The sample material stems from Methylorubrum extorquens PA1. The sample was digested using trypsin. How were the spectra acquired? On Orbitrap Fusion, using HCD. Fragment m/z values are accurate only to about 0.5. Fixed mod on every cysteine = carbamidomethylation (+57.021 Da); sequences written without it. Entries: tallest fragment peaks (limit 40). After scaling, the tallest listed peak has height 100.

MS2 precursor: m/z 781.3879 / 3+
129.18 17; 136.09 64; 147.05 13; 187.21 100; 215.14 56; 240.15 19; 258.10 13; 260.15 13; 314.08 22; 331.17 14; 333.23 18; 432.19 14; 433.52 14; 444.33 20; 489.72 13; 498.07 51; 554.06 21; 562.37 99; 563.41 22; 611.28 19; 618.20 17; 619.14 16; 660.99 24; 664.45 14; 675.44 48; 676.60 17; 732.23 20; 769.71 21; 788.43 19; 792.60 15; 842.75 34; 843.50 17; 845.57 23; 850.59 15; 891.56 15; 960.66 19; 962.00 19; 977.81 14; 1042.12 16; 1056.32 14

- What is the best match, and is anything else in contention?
    TLVKDYEQQYNDGLITQGEK (99%)

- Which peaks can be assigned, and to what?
  129.18: y(1)-H2O | 136.09: imm Y | 147.05: y(1) | 187.21: a(2) | 215.14: b(2) | 333.23: y(3) | 444.33: y(4)-NH3 | 562.37: y(5) | 563.41: y(5) iso1 | 675.44: y(6) | 676.60: y(6) iso1 | 788.43: y(7) | 845.57: y(8) | 960.66: y(9)

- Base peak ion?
  For m/z 187.21, the assignment is a(2): the first 2 residues (TL), charge 1+, minus CO.